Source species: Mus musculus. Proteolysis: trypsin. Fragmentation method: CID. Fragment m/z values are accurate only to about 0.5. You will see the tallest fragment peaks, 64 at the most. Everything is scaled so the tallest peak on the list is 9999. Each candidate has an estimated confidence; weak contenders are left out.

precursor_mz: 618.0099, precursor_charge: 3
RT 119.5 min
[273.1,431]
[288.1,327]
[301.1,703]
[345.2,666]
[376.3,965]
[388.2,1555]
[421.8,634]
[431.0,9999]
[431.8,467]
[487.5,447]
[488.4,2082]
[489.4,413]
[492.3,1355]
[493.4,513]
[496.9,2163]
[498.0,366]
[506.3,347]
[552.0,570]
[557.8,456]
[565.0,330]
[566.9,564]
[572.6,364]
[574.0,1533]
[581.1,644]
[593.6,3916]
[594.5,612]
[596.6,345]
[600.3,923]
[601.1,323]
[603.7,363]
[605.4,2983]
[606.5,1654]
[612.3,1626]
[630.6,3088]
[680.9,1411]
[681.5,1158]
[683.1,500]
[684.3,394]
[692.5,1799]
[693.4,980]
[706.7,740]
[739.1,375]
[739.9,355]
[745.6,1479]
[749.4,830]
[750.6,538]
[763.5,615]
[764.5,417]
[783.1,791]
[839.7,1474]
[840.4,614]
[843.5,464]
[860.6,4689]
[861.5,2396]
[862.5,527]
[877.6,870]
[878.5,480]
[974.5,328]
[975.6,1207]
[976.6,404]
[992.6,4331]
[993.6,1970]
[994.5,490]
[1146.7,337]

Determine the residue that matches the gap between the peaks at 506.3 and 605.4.
The two peaks differ by 99.1; this matches valine (V), residue mass 99.1.

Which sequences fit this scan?
[TMT6plex]-LYVSGQDPGLTFGIR - 0.99

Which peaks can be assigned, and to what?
{"y4": 492.3, "y5": 593.6, "y7": 763.5, "y8": 860.6, "y8^2+": 431.0, "y9": 975.6, "y11^2+": 581.1, "b2": 506.3, "b3": 605.4, "b4": 692.5, "b5": 749.4, "b6": 877.6, "b7": 992.6, "b7^2+": 496.9, "b9": 1146.7, "b9^2+": 574.0, "b10^2+": 630.6, "b11^2+": 680.9, "b13^2+": 783.1, "b14^2+": 839.7, "y8-17": 843.5, "b7-18": 974.5, "y9^2+ or b2-18": 488.4, "b12-18^2+ or y7-18": 745.6, "precursor-18^3+": 612.3, "y4 iso1": 493.4, "y5 iso1": 594.5, "b4 iso1": 693.4, "y8 iso1": 861.5, "b6 iso1": 878.5, "y9 iso1": 976.6, "b7 iso1": 993.6}

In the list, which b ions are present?
b2, b3, b4, b5, b6, b7, b9, b10, b11, b13 and b14.

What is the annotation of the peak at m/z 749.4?
The ion b5 accounts for m/z 749.4: the first 5 residues (LYVSG), charge 1+.

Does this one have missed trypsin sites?
Missed sites: 0.